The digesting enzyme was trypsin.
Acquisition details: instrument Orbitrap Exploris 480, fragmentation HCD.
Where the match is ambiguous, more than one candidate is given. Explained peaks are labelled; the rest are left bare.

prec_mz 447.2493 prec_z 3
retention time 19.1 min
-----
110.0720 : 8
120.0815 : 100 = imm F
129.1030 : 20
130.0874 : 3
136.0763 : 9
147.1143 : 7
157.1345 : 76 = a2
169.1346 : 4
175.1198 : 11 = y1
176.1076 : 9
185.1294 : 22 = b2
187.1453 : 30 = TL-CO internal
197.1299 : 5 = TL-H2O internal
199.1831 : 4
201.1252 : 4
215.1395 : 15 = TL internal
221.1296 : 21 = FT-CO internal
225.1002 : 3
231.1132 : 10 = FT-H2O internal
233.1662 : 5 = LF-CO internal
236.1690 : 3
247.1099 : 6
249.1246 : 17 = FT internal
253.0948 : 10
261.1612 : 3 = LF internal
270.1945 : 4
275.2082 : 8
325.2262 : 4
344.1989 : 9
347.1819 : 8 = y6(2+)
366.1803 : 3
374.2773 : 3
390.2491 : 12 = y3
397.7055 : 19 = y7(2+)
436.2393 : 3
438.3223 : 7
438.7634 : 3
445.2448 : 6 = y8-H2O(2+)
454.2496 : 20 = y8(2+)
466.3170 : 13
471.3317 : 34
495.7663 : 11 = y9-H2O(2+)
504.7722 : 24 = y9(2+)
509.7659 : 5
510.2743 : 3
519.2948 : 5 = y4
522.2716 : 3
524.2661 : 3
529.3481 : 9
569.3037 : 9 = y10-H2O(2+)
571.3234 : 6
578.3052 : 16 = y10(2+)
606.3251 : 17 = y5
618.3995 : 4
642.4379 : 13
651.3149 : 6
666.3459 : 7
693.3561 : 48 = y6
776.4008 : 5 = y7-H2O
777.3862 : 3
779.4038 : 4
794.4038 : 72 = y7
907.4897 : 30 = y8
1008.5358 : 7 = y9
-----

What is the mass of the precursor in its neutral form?
Evaluating 3 × (m/z − 1.00728) gives 1338.726 Da.

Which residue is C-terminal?
Arginine, symbol R.

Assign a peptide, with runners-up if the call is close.
- ALFTLTSSESKR (0.99)

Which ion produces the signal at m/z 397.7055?
It is y7(2+) at m/z 397.7055: the last 7 residues (TSSESKR), charge 2+.

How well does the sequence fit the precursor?
The deviation from the calculated m/z of 447.2454 is +8.8 ppm.